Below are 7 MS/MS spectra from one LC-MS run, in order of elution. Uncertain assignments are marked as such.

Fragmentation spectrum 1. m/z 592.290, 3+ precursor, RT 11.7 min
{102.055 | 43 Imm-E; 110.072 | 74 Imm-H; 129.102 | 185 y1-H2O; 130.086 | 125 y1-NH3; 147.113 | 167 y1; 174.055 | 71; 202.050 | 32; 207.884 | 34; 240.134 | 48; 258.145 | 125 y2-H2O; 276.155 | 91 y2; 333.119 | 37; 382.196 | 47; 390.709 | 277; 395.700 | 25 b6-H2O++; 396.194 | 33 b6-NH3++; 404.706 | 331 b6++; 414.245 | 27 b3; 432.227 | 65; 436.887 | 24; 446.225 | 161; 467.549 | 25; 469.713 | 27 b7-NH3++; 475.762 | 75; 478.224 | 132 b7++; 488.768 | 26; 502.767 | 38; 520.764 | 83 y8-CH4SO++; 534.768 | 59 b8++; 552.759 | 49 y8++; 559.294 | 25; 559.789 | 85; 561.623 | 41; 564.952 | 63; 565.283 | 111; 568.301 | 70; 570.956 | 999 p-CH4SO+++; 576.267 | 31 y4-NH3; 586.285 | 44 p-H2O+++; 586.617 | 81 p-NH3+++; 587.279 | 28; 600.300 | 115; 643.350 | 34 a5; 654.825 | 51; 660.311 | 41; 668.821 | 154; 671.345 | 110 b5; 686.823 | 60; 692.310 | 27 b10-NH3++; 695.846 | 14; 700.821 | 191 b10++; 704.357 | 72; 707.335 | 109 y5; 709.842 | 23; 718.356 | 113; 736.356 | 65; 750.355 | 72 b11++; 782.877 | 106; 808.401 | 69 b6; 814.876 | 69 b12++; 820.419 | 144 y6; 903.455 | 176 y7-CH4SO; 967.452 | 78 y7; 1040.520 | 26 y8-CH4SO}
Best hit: RKEQEHM[+15.9949]INW[+31.9898]VEK
Reliability: 90%
Matched intensity: 64%; Backbone bonds with an ion: 8 of 12; Precursor neutral mass: 1773.848 Da

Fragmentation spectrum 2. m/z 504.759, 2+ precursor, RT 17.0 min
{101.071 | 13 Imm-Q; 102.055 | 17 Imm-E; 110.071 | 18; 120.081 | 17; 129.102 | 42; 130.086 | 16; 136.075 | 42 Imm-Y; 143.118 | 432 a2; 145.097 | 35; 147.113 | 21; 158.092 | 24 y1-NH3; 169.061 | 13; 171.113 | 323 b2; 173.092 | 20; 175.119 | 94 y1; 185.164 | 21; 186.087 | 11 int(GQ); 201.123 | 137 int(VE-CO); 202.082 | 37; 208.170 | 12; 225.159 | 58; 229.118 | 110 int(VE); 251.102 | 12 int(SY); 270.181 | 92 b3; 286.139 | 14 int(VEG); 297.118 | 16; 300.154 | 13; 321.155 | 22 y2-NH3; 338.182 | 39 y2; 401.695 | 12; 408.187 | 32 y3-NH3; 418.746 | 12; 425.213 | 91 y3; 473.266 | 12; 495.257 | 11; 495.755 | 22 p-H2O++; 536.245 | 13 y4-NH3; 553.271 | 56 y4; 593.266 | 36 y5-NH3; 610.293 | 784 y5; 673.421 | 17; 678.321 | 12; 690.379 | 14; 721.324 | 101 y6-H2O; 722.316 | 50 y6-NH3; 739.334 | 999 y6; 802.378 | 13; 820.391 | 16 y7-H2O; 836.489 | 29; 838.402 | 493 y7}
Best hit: GLVEGQSYR
Reliability: 99%
Matched intensity: 90%; Backbone bonds with an ion: 7 of 8; Precursor neutral mass: 1007.503 Da

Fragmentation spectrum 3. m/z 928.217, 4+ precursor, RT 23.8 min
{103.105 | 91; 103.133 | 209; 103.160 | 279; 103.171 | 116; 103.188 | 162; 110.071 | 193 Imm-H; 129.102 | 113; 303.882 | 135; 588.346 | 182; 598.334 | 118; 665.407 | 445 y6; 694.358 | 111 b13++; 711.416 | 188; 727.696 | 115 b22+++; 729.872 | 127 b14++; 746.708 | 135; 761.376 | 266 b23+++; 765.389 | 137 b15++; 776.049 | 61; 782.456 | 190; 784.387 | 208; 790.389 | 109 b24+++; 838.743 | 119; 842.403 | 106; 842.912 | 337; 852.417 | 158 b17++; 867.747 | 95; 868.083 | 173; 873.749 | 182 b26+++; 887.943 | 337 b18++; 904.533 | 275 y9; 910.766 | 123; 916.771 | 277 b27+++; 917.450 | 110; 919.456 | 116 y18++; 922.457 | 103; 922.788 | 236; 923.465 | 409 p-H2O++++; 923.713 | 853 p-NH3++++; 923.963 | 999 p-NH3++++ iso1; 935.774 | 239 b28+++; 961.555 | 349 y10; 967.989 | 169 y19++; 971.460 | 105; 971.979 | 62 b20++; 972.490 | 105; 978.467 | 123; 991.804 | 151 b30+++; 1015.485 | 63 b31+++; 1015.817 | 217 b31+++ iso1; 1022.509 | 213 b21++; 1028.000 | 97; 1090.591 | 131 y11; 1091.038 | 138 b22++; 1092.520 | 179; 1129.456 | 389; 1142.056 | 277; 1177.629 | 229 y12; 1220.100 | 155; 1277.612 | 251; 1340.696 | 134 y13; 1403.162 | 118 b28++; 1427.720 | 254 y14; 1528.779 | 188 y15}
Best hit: RSRPQASSYSPAVAASSAPATHTSYSEGPAAPAPKPR via the M+1 peak
Reliability: 90%
Matched intensity: 60%; Backbone bonds with an ion: 17 of 36; Precursor neutral mass: 3708.839 Da (M+1 peak)

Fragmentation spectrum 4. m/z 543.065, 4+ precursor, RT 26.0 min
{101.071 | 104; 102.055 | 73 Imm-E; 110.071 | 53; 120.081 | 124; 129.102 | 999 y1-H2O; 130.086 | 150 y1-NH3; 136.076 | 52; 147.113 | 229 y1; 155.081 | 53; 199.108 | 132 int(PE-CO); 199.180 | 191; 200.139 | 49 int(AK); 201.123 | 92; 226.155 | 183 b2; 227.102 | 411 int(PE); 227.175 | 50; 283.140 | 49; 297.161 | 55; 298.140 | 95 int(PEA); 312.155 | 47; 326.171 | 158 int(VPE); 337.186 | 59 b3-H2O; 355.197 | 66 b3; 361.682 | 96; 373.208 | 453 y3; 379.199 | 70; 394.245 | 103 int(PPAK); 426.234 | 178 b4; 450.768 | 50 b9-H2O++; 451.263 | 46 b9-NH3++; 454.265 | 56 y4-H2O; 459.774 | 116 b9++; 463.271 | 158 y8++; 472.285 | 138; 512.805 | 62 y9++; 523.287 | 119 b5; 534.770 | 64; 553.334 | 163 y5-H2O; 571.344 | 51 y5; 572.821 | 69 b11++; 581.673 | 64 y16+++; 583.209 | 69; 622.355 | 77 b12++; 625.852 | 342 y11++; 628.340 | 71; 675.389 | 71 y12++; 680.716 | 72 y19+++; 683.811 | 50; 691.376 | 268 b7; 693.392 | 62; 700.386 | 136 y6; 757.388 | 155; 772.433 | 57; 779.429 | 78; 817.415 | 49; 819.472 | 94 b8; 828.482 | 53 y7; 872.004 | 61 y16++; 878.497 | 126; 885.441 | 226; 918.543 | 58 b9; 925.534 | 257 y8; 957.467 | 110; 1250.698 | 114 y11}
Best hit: KPEAPPAKVPEVPKEVVPEK via the M+1 peak
Reliability: 99%
Matched intensity: 72%; Backbone bonds with an ion: 15 of 19; Precursor neutral mass: 2168.231 Da (M+1 peak)

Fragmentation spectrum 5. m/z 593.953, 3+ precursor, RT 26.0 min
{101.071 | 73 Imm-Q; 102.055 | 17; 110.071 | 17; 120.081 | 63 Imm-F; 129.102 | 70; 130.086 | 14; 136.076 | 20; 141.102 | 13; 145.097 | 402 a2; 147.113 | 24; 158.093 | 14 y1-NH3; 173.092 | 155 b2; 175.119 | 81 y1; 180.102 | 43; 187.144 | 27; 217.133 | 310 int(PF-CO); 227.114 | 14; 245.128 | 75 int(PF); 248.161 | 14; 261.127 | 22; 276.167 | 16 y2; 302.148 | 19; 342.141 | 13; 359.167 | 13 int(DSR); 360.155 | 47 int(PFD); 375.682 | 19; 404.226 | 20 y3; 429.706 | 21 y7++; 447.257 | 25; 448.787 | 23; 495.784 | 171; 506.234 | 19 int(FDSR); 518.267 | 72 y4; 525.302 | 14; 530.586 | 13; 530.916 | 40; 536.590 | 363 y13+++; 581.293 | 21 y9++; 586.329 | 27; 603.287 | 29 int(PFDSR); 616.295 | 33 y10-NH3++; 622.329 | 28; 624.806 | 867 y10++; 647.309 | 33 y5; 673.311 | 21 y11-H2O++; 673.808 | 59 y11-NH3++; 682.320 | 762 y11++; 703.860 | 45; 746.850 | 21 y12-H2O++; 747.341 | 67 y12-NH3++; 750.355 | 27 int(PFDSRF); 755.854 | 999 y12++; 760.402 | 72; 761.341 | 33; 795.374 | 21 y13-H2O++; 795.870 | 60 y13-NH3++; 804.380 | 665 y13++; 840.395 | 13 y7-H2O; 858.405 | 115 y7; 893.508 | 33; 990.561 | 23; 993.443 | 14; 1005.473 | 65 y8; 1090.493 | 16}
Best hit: TAPFDSRFPNQ[+0.9840]NQTR
Reliability: 85%
Other contenders: TAPFDSRFPN[+0.9840]QNQTR - 10%
Localization is not certain.
Matched intensity: 86%; Backbone bonds with an ion: 12 of 14; Precursor neutral mass: 1778.837 Da

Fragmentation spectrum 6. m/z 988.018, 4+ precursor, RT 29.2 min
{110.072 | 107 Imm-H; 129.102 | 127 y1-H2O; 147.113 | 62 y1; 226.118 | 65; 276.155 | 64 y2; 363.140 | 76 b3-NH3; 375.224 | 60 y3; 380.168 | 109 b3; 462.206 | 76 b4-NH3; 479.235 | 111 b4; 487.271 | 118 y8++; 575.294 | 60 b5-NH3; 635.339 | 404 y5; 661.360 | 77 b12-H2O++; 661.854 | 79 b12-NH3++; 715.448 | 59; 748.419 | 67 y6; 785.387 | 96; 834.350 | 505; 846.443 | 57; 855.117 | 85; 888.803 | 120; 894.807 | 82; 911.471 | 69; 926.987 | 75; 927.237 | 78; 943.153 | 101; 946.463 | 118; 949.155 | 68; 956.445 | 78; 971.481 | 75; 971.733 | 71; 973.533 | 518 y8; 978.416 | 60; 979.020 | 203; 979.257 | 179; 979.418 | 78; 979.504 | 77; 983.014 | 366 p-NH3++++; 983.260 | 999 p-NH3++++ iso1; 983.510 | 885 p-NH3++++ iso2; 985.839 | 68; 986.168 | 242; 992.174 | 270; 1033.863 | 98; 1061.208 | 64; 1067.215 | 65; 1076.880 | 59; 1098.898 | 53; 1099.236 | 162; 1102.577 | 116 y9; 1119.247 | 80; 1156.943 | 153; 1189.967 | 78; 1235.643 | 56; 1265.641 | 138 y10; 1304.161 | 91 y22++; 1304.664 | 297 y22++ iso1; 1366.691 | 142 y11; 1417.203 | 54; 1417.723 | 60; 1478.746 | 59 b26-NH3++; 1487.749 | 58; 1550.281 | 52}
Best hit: QNHVLKQPAVSHPGHRPDKEPNLTYEPQLPYVEK via the M+3 peak
Reliability: 80%
Other contenders: QNHVLKQPAVSHPGHRPDKEPN[+0.9840]LTYEPQLPYVEK via the M+2 peak - 10%
Deamidation and a 13C precursor both add about 1 Da.
Precursor neutral mass: 3948.043 Da (M+3 peak)

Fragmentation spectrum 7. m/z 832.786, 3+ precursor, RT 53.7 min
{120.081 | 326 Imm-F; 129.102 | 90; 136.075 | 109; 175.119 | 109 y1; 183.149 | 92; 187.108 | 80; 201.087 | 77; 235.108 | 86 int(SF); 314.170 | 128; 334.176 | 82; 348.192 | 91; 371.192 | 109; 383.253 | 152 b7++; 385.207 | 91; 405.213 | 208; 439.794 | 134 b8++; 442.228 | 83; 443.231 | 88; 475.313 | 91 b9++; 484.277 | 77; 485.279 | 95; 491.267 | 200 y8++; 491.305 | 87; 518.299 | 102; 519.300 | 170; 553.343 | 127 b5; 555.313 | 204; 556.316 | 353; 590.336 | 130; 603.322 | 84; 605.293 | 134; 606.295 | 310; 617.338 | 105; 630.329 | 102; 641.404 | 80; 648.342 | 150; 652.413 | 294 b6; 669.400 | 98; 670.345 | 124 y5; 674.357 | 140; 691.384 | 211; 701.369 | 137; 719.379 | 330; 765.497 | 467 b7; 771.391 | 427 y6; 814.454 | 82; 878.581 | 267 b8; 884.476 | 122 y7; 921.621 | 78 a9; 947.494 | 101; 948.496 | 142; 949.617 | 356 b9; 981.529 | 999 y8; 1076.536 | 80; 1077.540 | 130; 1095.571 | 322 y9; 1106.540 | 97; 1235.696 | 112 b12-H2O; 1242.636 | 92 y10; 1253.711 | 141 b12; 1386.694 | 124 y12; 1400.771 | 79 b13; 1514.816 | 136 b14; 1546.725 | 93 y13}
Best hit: SRIPVVLLAC[+57.0215]GSFNPITNMHLR via the M+1 peak
Reliability: 99%
Matched intensity: 52%; Backbone bonds with an ion: 13 of 21; Precursor neutral mass: 2495.336 Da (M+1 peak)

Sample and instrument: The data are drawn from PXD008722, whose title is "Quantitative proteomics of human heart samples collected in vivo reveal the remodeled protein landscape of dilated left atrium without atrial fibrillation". Sample: Homo sapiens. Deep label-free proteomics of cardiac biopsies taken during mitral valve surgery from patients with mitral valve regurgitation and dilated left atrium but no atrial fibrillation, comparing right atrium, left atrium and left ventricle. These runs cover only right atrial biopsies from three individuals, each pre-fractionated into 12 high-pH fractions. Recorded for this sample: material: right atrium biopsy; clinical group: mitral valve regurgitation; fraction: 7. Proteins were cut into peptides with trypsin. These are HCD spectra acquired on Q Exactive.